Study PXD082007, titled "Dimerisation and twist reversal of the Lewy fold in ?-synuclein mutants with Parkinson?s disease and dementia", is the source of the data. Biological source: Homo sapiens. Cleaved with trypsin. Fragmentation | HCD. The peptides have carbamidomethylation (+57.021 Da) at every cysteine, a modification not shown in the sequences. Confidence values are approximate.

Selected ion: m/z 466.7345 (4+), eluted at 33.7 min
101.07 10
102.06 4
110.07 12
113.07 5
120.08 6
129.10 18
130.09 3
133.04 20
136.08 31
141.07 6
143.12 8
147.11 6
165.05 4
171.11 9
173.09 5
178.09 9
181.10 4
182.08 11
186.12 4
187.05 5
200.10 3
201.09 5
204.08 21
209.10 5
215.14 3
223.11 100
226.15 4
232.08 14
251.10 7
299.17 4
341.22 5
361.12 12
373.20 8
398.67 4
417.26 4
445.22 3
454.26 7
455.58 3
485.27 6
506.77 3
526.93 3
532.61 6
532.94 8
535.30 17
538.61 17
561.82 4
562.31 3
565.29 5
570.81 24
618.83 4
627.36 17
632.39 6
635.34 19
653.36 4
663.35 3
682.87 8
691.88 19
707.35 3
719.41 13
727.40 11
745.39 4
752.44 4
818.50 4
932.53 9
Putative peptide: SYCAEIAHNVSSKNRK
How sure: firm, 99%
Mods: only the fixed ones
Molecular formula: C77H126N26O26S
Theoretical neutral mass: 1862.9057 Da
Mass error: +1.7 ppm
Matched intensity: 68%
Bond coverage: 11 of 15
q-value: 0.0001
Source protein: Large ribosomal subunit protein eL32 (RPL32, P62910)
Position in protein: 94-109
Neutral mass: 1862.909 Da
Order taken from the database: S1-Y2, N9-V10, S12-K13, N14-R15
Fragment annotation: imm(E) = 102.06, imm(H) = 110.07, y1-H2O = 129.10, y1-NH3 = 130.09, imm(C(cam)) = 133.04, imm(Y) = 136.08, y1 = 147.11, int. AE-CO = 173.09, int. AE = 201.09, int. CA-CO = 204.08, int. AH = 209.10, a2 = 223.11, int. CA = 232.08, b2 = 251.10, int. CAE = 361.12, y3 = 417.26, y13^3 = 485.27, y9^2 = 535.30, y14^3 = 538.61, y10-H2O^2 = 561.82, y10-NH3^2 = 562.31, y10^2 = 570.81, y11^2 = 627.36, y5 = 632.39, y12-H2O^2 = 682.87, y12^2 = 691.88, y6 = 719.41, y13^2 = 727.40, y8 = 932.53